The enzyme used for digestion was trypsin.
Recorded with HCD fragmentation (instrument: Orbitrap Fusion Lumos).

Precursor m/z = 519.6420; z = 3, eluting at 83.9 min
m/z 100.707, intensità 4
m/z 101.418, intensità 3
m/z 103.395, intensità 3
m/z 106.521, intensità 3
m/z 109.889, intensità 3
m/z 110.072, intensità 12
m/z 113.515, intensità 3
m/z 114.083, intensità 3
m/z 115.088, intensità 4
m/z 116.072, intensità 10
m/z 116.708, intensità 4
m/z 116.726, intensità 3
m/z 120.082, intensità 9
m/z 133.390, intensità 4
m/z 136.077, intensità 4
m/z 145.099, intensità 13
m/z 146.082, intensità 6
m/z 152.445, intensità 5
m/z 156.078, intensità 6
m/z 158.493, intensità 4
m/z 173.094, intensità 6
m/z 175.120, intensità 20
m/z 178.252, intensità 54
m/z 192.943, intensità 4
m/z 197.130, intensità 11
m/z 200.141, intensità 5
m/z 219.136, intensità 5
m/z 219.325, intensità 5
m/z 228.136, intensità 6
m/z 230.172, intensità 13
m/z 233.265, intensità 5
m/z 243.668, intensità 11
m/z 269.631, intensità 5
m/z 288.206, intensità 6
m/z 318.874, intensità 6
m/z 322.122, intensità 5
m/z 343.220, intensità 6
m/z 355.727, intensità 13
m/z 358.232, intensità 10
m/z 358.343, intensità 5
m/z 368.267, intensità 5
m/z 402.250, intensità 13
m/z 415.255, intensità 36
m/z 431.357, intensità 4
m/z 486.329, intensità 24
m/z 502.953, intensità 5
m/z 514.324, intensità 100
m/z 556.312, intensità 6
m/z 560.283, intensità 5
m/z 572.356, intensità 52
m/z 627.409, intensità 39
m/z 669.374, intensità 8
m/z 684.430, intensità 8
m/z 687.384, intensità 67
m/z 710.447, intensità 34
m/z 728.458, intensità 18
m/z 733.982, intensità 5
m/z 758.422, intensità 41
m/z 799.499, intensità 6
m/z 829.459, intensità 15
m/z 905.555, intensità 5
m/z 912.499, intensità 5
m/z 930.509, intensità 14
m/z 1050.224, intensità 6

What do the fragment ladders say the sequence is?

The neutral mass calculated from the precursor m/z 519.6420 and charge 3+ is 1555.904 Da.

y series (read from the C-terminus; start 19.018, water plus a proton):
y1 175.120: +156.102 = R
y2 288.206: +113.086 = L/I
y3 402.250: +114.044 = N
y5 572.356: +170.106 = a gap, perhaps A + V, or G + L/I
y6 687.384: +115.028 = possibly D
y7 758.422: +71.038 = A
y8 829.459: +71.037 = A
y9 930.509: +101.050 = T
The last y ion falls 626.40 short of MH+, which corresponds to a stretch that the mass alone does not identify

b-ion ladder, read starting at the N-terminus, from a single proton (1.007):
b1 358.232: +357.225 = Q with the terminal +229.16
b2 415.255: +57.023 = G
b3 514.324: +99.069 = V
b4 627.409: +113.085 = L/I
b5 728.458: +101.049 = T
b6 799.499: +71.041 = A

Putting the steps together: [TMT6plex]-QGVLTAA{115.028}{170.106}NLR. This is not a full sequence. L stands for leucine or isoleucine, which have the same mass.

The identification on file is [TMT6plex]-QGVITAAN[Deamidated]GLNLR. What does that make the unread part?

N[Deamidated] weighs 115.027, for the gap of 115.028.
GL weighs 170.106, for the gap of 170.106.
The whole peptide comes to 1555.888 Da, against 1555.904 measured.

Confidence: 99%
What each peak is: TA-CO internal (145.099), TA internal (173.094), y1 (175.120), LN-CO internal (200.141), LN internal (228.136), tag ion (230.172), y2 (288.206), b1 (358.232), y3 (402.250), b2 (415.255), a3 (486.329), b3 (514.324), y5 (572.356), b4 (627.409), y6 (687.384), b5-H2O (710.447), b5 (728.458), y7 (758.422), b6 (799.499), y8 (829.459), y9-H2O (912.499), y9 (930.509)